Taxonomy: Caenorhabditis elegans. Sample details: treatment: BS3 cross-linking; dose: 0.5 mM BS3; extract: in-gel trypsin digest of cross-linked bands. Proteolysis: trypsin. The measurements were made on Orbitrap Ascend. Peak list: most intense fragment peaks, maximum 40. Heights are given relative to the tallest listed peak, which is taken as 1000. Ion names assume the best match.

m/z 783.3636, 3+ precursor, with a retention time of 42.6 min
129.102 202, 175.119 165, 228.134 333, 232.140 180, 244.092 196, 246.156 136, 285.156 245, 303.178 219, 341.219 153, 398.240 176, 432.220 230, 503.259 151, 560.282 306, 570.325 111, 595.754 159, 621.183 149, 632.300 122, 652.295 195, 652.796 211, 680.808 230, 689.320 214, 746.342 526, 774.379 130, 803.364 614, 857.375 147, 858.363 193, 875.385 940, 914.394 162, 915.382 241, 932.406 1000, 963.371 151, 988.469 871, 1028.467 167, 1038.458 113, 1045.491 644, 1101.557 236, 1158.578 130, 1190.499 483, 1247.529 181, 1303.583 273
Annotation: no assignments
What it could be: unidentified